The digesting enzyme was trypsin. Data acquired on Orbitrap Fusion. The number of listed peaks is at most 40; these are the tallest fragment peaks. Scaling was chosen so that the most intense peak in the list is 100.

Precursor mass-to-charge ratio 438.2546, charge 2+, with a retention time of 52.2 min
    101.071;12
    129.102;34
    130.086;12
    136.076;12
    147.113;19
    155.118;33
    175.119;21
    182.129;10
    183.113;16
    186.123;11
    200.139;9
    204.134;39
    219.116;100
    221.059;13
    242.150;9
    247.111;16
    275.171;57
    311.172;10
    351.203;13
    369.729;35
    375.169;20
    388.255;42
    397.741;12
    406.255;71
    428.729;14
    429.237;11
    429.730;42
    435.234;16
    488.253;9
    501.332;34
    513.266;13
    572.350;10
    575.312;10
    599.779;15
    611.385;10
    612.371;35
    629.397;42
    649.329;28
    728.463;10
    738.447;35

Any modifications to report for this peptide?
Yes, this peptide carries oxidation on M1.

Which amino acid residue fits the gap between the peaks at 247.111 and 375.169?
The gap is 128.058, which matches glutamine (Q), residue mass 128.059.

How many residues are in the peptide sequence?
Residue count: 8.

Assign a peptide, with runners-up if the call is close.
* M[+15.9949]VQIIAGK	99%

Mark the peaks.
| m/z | ion |
|---|---|
| 147.113 | y1 |
| 204.134 | y2 |
| 275.171 | y3 |
| 388.255 | y4 |
| 629.397 | y6 |
| 728.463 | y7 |
| 247.111 | b2 |
| 375.169 | b3 |
| 488.253 | b4 |
| 129.102 | y1-H2O |
| 130.086 | y1-NH3 |
| 186.123 | y2-H2O |
| 612.371 | y6-NH3 |
| 183.113 | b2-CH4SO |
| 311.172 | b3-CH4SO |
| 219.116 | a2 |
| 406.255 | precursor-CH4SO 2+ |
| 242.150 | QI internal |
| 101.071 | Q immonium |

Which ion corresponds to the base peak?
The m/z 219.116 peak is a2, meaning the first 2 residues (MV), charge 1+, minus CO.

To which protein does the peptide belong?
Twitching motility protein PilT (ABID13_001349, A0A3E2VHD8, Enterocloster citroniae), residues 1 to 8; the same sequence is also encoded elsewhere (other genes: 1).

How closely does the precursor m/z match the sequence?
The deviation from the calculated m/z of 438.2546 is 0.0 ppm.